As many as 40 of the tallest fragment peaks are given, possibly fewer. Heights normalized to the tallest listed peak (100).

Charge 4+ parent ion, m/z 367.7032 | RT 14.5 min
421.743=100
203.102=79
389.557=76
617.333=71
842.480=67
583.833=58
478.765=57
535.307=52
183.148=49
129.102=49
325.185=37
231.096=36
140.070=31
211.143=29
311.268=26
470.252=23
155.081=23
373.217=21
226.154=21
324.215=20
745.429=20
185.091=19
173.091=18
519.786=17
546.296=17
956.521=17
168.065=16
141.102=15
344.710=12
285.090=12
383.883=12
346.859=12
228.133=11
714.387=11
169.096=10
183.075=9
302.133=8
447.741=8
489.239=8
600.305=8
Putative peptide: TEAPLNPKANREK - almost certain, 99%
PTMs: none
Molecular formula: C62H106N20O21
Theoretical neutral mass: 1466.7841 Da
Error: -0.3 ppm
Bonds covered: 8 of 12
Observed mass: 1466.784 Da
Ion assignments: 546.30 y4, 617.33 y5, 745.43 y6, 373.22 y6^2+, 842.48 y7, 421.74 y7^2+, 956.52 y8, 478.77 y8^2+, 535.31 y9^2+, 583.83 y10^2+, 389.56 y10^3+, 231.10 b2, 302.13 b3, 129.10 y1-H2O, 600.31 y5-NH3, 470.25 y8-NH3^2+, 203.10 a2, 141.10 internal AP-CO, 169.10 internal AP, 183.15 internal PL-CO, 211.14 internal PL, 226.15 internal PK, 228.13 internal LN, 325.19 internal PLN

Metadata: The sample is from Homo sapiens. Recorded for this sample: material: tumor tissue; clinical group: clear cell renal cell carcinoma; extract: HLA class II peptides (Tü39 and L243 immunoprecipitation). Measurement was carried out with no protease digestion. Spectra were acquired by HCD fragmentation; the instrument was LTQ Orbitrap.